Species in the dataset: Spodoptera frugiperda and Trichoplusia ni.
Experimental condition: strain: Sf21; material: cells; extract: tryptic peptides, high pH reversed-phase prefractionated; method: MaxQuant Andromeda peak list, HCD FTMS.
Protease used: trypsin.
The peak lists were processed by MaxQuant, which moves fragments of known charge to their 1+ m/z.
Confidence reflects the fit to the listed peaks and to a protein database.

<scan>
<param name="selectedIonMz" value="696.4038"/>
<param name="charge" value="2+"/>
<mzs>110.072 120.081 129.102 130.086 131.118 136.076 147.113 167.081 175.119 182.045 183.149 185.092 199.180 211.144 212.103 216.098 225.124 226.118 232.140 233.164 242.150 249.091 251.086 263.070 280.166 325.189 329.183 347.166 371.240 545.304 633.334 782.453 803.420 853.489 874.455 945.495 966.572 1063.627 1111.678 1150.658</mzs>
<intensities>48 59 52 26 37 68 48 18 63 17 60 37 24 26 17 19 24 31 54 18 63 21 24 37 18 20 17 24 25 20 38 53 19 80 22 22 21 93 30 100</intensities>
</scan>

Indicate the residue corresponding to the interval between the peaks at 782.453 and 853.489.
Spacing 71.036 -> alanine (A), residue mass 71.037.

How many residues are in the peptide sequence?
Residue count: 13.

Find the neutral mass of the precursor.
1390.793 Da [(m/z − 1.00728) × 2].

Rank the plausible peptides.
- IQSPIASPNIPVR [high]

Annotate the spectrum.
175.119 = y1, 225.124 = b2-17, 242.150 = b2, 325.189 = int PNI, 329.183 = b3, 371.240 = y3, 782.453 = y7, 853.489 = y8, 966.572 = y9, 1063.627 = y10, 1150.658 = y11

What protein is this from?
Uncharacterized protein LOC118275805 (LOC118275805, A0A9R0EQ26, Spodoptera frugiperda), residues 738 to 750 (other genes whose proteins hold it: 1).

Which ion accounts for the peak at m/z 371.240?
The signal at m/z 371.240 corresponds to y3, namely the last 3 residues (PVR), charge 1+.

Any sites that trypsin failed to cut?
None.